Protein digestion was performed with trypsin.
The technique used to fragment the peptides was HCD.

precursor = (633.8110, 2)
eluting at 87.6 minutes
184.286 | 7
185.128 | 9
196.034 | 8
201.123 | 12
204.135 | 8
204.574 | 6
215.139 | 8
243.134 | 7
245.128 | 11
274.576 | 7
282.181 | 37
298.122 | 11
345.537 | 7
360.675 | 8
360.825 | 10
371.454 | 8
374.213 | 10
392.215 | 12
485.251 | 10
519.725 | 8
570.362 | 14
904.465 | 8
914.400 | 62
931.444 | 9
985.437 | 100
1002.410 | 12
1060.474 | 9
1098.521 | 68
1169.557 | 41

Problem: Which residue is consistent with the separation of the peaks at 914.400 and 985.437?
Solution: Measured gap 71.037 versus residue mass 71.037: a match to alanine (A).

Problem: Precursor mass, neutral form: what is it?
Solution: The calculation (m/z − 1.00728) × 2 returns 1265.607 Da.

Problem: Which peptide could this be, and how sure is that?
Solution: PALAGNEEYFR
Confidence: almost certain, 99%

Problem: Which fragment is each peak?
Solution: y8 985.437, y9 1098.521, y7 914.400, y10 1169.557, b3 282.181, y3 485.251, AL internal 185.128

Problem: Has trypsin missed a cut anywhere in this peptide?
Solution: No missed sites.

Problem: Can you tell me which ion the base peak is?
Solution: It is y8 at m/z 985.437: the last 8 residues (AGNEEYFR), charge 1+.

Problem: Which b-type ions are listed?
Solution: b3.

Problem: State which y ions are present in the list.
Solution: y3, y7, y8, y9 and y10.